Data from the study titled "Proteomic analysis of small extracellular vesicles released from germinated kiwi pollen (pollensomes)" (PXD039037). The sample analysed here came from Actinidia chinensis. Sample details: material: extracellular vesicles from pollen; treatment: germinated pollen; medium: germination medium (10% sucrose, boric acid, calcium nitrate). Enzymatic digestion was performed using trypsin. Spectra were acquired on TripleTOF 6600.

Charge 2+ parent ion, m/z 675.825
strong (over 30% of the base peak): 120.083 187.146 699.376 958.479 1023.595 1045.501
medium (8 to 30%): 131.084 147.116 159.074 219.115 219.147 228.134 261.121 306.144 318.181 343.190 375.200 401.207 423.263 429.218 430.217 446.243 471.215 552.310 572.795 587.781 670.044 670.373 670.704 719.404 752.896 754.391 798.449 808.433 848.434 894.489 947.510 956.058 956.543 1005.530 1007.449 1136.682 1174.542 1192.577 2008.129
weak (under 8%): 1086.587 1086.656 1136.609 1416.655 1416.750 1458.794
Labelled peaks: y1 (147.116) | y3 (423.263) | y4 (552.310) | y5 (699.376) | y6 (798.449) | y7 (958.479) | y8 (1045.501) | y9 (1192.577) | b2 (159.074) | b3 (306.144) | y9-H2O (1174.542) | y9-H2O²⁺ (587.781) | a2 (131.084) | internal-AF (219.115) | imm F (120.083)
Ranked matches:
#1 SAFSC(cam)VFEYLK	99%
Chemical formula: C63H91N13O18S; Intensity explained: 44%; Bonds covered: 8 of 10; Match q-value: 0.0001; Taxon: Actinidia chinensis; Precursor neutral mass: 1349.635 Da; Order not fixed by the main ion series: S1-A2, Y9-L10